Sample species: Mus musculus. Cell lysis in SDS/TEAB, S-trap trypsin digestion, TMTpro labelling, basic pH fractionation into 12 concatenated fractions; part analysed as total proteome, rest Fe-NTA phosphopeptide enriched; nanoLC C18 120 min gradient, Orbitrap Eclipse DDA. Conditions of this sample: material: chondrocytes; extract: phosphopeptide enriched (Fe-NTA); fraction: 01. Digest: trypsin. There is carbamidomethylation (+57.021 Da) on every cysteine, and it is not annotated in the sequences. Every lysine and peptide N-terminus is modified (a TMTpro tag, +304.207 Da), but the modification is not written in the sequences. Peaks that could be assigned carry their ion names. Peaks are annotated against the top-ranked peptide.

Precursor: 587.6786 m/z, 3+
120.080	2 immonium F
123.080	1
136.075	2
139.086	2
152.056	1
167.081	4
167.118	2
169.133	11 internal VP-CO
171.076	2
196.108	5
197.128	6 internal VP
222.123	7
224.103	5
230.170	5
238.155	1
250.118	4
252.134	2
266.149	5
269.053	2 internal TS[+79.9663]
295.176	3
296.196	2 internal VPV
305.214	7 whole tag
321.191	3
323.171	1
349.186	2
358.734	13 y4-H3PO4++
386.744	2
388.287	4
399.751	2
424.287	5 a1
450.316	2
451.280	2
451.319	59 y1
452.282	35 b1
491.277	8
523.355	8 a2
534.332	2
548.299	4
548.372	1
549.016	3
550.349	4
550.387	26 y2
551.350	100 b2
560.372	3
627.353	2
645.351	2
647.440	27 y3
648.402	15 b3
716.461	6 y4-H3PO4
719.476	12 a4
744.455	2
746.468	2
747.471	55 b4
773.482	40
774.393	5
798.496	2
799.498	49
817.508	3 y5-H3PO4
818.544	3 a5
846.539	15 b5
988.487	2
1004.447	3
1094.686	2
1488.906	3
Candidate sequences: {"FVPVVTS[+79.9663]PVK": "high"}
PTMs: phosphorylation on S7 | Formula: C68[13C]14H136N13[15N]4O22P | Mass error: +0.3 ppm | Matched intensity: 67% | Cleavages seen: 8 of 9 | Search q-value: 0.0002 | Source protein: Histone-lysine N-methyltransferase 2B (Kmt2b, O08550) | Species: Mus musculus | Order not fixed by the main ion series: T6-S7